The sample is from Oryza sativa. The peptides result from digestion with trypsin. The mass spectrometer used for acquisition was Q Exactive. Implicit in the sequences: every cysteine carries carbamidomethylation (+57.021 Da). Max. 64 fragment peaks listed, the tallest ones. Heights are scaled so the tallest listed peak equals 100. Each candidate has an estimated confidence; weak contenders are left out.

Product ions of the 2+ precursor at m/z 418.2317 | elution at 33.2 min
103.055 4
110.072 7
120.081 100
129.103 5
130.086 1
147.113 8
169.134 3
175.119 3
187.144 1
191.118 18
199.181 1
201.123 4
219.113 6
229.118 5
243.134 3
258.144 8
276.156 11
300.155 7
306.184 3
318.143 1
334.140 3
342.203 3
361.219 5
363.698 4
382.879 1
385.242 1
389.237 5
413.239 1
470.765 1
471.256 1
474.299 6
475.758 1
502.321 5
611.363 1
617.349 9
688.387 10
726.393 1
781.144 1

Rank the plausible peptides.
FADLIEK
Certainty: very strong, 99%
Also possible: -

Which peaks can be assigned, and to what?
147.113 is y1+ +K, 276.156 is y2+ +E, 389.237 is y3+ +I, 502.321 is y4+ +L, 617.349 is y5+ +D, 688.387 is y6+ +A, 219.113 is b2+ +FA, 334.140 is b3+ +D, 129.103 is y1-H2O+, 130.086 is y1-NH3+, 258.144 is y2-H2O+, 191.118 is a2+, 201.123 is internal DL-CO, 229.118 is internal DL, 243.134 is internal IE, 300.155 is internal ADL, 342.203 is internal DLI, 413.239 is internal ADLI, 120.081 is F immonium